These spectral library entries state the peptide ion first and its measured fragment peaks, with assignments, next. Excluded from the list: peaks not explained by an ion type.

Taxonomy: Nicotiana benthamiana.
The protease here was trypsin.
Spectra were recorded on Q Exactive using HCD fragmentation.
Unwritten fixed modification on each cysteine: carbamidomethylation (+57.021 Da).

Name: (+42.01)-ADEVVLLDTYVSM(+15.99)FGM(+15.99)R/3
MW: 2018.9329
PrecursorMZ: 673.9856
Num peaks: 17
185.16 225 int(VL-CO)
213.16 199 int(VL)
217.08 175 int(DT)
229.08 586 b2
229.12 111 int(EV)
245.08 701 int(DE)
330.13 144 a3
358.12 999 b3
457.19 573 b4
526.25 195 y4
556.26 163 b5
696.32 464 y6-CH4SO
760.31 492 y6
859.38 372 y7
1022.44 195 y8
1123.50 187 y9
1238.52 150 y10
Assignment confidence: 99%

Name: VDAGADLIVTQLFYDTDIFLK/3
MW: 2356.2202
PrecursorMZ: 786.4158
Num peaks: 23
183.11 82 int(VT-H2O)
187.11 95 a2
201.12 228 int(VT)
212.10 119 int(TQ-H2O)
213.16 94 int(IV)
215.10 302 b2
230.11 226 int(TQ)
260.20 120 y2
286.14 135 b3
329.18 121 int(VTQ)
407.27 324 y3
520.35 143 y4
642.31 447 b7
736.42 208 y6
755.39 413 b8
851.46 377 y7
854.45 178 b9
996.50 140 y8-H2O
1014.51 999 y8
1083.58 107 b11
1161.58 831 y9
1274.67 254 y10
1275.67 302 y10 isotope
Assignment confidence: 99%

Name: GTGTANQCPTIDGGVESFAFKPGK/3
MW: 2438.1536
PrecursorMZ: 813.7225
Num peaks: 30
159.08 140 b2
204.13 175 y2
216.10 141 b3
287.13 141 int(TAN)
299.14 180 b4-H2O
301.19 999 y3
306.14 137 int(SFA)
329.15 149 int(DGGV)
370.17 235 b5-H2O
429.28 364 y4
576.36 241 y5
583.81 133 y11++
613.26 145 b7-NH3
647.39 265 y6
669.84 311 y13++
772.30 146 b8-H2O
773.29 189 b8-NH3
794.46 308 y7
816.42 168 y16-H2O++
881.49 617 y8
905.44 202 y17++
970.41 167 b10-H2O
971.39 197 b10-NH3
1010.53 457 y9
1101.48 160 b11
1166.61 347 y11
1223.62 267 y12
1330.56 169 b14
1338.66 826 y13
1649.88 242 y16
Assignment confidence: 99%